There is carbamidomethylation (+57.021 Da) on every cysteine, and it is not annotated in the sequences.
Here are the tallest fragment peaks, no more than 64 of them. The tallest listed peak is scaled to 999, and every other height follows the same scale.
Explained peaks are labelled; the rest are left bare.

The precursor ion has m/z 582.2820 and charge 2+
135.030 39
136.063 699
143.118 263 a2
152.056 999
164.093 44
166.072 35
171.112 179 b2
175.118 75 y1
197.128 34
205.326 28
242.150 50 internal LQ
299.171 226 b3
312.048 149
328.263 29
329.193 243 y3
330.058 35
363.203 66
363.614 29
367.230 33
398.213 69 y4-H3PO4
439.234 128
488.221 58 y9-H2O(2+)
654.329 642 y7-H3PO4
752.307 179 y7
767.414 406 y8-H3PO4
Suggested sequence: GLQLGAQS(ph)PGR
Match confidence: 0.99
Could also be: none
PTMs: phosphorylation on S8
Molecular formula: C45H79N16O18P
Calculated monoisotopic mass: 1162.5496 Da
Precursor mass error: -0.1 ppm
Matched intensity: 50%
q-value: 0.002
Protein match: Zinc finger protein 687 (ZNF687, Q8N1G0)
Location: 1050-1060
Precursor neutral mass: 1162.549 Da
Peptide ends: one end was not made by the enzyme

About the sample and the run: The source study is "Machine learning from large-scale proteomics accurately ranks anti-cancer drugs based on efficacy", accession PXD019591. The sample is from Homo sapiens. Recorded for this sample: material: cancer cell line. Protease: trypsin. What were the spectra measured on? Q Exactive Plus.